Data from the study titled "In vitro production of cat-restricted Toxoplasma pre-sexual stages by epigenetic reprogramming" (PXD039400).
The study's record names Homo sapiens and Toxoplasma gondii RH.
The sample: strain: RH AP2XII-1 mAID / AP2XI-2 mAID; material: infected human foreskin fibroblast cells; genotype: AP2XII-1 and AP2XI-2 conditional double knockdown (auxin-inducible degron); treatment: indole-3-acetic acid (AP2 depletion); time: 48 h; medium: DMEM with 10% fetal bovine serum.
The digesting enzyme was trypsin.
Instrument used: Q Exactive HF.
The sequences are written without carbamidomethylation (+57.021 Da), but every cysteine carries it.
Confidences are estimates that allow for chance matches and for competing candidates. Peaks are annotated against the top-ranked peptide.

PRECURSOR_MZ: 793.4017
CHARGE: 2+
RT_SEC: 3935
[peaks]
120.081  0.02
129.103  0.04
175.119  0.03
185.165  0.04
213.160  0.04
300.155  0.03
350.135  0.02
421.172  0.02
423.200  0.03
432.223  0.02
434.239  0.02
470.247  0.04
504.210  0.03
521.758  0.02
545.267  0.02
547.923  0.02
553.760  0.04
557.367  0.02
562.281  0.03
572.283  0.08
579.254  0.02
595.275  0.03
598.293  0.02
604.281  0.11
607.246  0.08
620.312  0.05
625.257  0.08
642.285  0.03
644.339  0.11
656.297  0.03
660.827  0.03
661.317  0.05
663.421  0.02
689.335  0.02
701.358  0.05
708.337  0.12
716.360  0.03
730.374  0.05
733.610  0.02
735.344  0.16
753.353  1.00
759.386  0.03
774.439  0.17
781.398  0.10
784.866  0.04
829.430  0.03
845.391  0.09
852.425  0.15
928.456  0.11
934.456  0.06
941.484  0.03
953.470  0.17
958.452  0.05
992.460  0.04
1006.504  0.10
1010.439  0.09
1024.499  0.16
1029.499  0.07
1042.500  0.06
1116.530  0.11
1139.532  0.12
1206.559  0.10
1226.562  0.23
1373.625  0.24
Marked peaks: imm(F) 120.08; y1-H2O+ 129.10; a2+ 185.17; b2+ 213.16; int FSD 350.14; int FSDA 421.17; b5+ 562.28; int PGEGEH 607.25; y6+ 656.30; b7-H2O+ 716.36; y7-H2O+ 735.34; y7+ 753.35; y8+ 852.43; y9+ 953.47; y10-H2O+ 1006.50; y10+ 1024.50; y11+ 1139.53; y12+ 1226.56; y13+ 1373.63
Potential peptides:
1. VIFSDATVPGEGEHK	confident
Mods: none; Elemental formula: C70H108N18O24; Monoisotopic mass: 1584.7784 Da; Error: +6.6 ppm; Matched intensity: 53%; Bond coverage: 8 of 14; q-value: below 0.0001; Protein: Exoribonuclease, putative (BN1205_107200, B9QM92); Residues: 213-227; Species: Toxoplasma gondii; Measured neutral mass: 1584.789 Da; Residues the ladder does not order: V1-I2, G10-K15